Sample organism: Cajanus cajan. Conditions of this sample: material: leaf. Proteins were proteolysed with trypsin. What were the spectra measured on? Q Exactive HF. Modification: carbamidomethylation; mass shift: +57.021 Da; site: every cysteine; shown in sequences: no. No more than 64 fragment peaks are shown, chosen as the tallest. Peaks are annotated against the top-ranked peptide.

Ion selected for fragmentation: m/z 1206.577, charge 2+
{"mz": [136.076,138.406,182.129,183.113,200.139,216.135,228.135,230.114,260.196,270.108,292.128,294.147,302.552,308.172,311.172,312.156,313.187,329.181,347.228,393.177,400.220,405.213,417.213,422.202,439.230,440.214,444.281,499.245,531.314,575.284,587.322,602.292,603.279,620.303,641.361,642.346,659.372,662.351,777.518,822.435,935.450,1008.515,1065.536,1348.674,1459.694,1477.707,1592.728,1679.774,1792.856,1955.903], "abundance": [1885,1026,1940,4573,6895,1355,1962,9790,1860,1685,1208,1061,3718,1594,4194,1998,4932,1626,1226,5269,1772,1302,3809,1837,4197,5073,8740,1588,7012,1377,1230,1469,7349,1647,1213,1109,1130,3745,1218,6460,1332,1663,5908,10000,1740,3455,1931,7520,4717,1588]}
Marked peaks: y2 +KL (260.20) | y3 +S (347.23) | y4 +P (444.28) | y5 +S (531.31) | y6 +Q (659.37) | y7 +Y (822.44) | y8 +W (1008.52) | y9 +G (1065.54) | y11 +PW (1348.67) | y12 +E (1477.71) | y13 +D (1592.73) | y14 +S (1679.77) | y15 +I (1792.86) | y16 +Y (1955.90) | b2 +QV (228.14) | b3 +T (329.18) | b5 +QY (620.30) | b8 +ISD (935.45) | y6-H2O (641.36) | y6-NH3 (642.35) | y12-H2O (1459.69) | b3-H2O (311.17) | b3-NH3 (312.16) | b4-H2O (439.23) | b4-NH3 (440.21) | b5-H2O (602.29) | b5-NH3 (603.28) | a2 (200.14) | internal SK (216.14) | internal TQ (230.11) | internal QY (292.13) | internal PSK (313.19) | internal TQY (393.18) | internal SPSK (400.22) | internal QYI (405.21) | imm(Y) (136.08)
Peptide candidates:
#1 QVTQYISDEPWGWYQSPSKL	confident
Calculated monoisotopic mass: 2411.1434 Da
Explained intensity: 81%
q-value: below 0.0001
From protein: aminobutyraldehyde dehydrogenase (KK1_039741, A0A151R9E8)
Residues whose order the peaks leave open: Q1-V2, P10-W11, K19-L20